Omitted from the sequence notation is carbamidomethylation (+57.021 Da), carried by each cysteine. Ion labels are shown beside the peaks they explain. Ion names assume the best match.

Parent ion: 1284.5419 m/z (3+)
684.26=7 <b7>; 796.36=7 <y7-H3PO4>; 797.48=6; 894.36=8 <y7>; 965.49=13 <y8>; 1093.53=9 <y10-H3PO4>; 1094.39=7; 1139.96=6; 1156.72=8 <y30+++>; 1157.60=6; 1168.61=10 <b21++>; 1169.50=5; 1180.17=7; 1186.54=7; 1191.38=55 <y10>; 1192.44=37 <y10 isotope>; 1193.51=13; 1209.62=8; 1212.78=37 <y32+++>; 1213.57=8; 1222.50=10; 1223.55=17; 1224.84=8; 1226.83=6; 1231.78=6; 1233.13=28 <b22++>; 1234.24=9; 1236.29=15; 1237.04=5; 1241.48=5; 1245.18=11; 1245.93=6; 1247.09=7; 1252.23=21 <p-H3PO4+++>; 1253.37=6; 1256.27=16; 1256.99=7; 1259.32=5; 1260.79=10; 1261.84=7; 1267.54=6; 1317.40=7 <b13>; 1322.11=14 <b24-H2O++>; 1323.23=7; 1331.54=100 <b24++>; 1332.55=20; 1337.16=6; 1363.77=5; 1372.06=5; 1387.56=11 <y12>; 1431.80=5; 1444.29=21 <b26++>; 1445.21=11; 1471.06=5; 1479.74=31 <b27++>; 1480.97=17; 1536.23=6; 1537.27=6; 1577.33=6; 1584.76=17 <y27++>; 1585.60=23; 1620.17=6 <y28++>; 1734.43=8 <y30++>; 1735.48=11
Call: TDPAPMAPPPRGEEEEEEEEDEPVPEAPS(ph)PTQER
Probability correct: 80%
Close rivals: TDPAPMAPPPRGEEEEEEEEDEPVPEAPSPT(ph)QER (prob. 10%)
Taxon: Mus musculus
Observed mass: 3850.604 Da

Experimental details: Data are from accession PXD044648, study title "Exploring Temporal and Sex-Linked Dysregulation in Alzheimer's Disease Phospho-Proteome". Source organism: Mus musculus. Sample conditions: material: hippocampus; time: 9 months of age; extract: TiO2-enriched phosphopeptides. The protease here was trypsin. The measurements used LTQ Orbitrap Elite as the mass spectrometer and CID for fragmentation. Fragment m/z values are accurate only to about 0.5.